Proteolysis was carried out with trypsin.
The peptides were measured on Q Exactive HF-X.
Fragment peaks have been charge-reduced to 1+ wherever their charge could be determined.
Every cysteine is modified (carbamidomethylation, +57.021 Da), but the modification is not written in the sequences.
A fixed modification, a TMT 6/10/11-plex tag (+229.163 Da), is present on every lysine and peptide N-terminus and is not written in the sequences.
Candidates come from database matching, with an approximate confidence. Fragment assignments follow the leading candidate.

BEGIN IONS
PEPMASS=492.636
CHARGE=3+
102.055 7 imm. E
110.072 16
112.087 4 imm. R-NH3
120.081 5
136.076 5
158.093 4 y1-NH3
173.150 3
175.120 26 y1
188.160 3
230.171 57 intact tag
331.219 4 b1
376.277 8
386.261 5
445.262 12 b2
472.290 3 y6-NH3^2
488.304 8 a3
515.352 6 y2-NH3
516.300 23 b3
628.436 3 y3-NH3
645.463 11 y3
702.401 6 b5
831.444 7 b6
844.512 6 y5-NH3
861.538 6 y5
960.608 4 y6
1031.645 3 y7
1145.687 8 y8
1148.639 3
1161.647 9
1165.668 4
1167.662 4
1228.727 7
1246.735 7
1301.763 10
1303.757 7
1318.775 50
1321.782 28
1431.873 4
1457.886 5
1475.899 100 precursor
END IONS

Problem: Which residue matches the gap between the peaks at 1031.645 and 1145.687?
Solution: gap=114.042; residue=asparagine (N); residue mass=114.043

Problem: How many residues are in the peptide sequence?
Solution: 9 amino acid residues.

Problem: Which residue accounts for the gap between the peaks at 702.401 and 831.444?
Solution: The gap comes to 129.043. The residue that fits is glutamate (E), residue mass 129.043.

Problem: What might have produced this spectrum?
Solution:
1) TNAVSEIKR - 99%

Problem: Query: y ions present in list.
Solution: y1, y3, y5, y6, y7 and y8.

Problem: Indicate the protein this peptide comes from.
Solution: Drebrin-like protein (DBNL, Q9UJU6), residues 165 to 173.

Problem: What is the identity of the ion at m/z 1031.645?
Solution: Identity of m/z 1031.645: y7 - the last 7 residues (AVSEIKR), charge 1+.